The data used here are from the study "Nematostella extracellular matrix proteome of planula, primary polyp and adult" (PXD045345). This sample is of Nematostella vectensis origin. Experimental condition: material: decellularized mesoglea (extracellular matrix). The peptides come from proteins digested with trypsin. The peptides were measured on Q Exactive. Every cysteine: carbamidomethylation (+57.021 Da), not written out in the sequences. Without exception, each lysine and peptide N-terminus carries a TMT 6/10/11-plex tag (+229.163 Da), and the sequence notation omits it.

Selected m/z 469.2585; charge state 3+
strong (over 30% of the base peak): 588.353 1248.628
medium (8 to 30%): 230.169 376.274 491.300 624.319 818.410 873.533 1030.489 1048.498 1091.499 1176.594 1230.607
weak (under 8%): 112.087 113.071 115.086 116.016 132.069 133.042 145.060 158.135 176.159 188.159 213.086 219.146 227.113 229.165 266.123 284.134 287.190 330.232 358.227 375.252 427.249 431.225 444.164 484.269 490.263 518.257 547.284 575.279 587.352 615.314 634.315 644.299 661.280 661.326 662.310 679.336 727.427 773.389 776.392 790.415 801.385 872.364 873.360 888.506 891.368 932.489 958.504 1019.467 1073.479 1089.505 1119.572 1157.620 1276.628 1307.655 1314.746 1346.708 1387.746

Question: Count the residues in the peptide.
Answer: A total of 9 residues.

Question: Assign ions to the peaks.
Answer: 376.274 y(1), 491.300 y(2), 588.353 y(3), 888.506 y(6), 1119.572 y(8), 287.190 b(1), 358.227 b(2), 518.257 b(3), 575.279 b(4), 662.310 b(5), 818.410 b(6), 1030.489 b(8), 727.427 y(4)-NH3, 644.299 b(5)-H2O, 801.385 b(6)-NH3, 330.232 a(2), 490.263 a(3), 547.284 a(4), 634.315 a(5), 790.415 a(6), 112.087 immonium R-NH3, 133.042 immonium C(cam), 230.169 intact tag

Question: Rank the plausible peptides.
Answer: GACGSRPDK 99%

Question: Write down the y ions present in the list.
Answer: y1, y2, y3, y6 and y8.

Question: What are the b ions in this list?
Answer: b1, b2, b3, b4, b5, b6 and b8.